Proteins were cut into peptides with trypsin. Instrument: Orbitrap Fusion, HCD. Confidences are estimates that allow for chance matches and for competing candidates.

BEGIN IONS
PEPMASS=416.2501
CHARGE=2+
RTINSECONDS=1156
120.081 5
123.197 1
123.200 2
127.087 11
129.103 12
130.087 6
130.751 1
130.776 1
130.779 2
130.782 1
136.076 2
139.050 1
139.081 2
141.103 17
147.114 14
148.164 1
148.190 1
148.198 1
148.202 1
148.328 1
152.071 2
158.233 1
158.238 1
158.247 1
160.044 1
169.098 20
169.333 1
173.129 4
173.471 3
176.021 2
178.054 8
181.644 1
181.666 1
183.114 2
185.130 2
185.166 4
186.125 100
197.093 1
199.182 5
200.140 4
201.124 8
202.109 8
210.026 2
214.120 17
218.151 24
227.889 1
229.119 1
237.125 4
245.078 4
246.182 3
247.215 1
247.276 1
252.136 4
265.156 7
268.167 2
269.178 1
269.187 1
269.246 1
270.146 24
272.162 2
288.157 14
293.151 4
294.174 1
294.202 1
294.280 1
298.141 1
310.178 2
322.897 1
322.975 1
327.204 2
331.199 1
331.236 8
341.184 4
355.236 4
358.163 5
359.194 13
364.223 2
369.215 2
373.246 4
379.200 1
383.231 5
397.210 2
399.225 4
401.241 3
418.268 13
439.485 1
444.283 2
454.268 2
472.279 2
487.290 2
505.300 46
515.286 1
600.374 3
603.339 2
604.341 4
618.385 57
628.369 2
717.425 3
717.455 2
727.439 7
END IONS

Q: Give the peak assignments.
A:
* 147.114 = y1
* 218.151 = y2
* 331.236 = y3
* 418.268 = y4
* 505.300 = y5
* 618.385 = y6
* 717.455 = y7
* 214.120 = b2
* 327.204 = b3
* 129.103 = y1-H2O
* 130.087 = y1-NH3
* 200.140 = y2-H2O
* 201.124 = y2-NH3
* 401.241 = y4-NH3
* 487.290 = y5-H2O
* 600.374 = y6-H2O
* 197.093 = b2-NH3
* 310.178 = b3-NH3
* 397.210 = b4-NH3
* 186.125 = a2
* 185.130 = int. LA
* 270.146 = int. ISS-H2O
* 272.162 = int. SLA
* 288.157 = int. ISS
* 359.194 = int. SSLA

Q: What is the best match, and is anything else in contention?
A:
* NVISSLAK | 0.99

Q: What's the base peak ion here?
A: The ion at m/z 186.125 is a2, corresponding to the first 2 residues (NV), charge 1+, minus CO.

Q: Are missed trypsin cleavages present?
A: No, none.

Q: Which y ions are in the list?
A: y1, y2, y3, y4, y5, y6 and y7.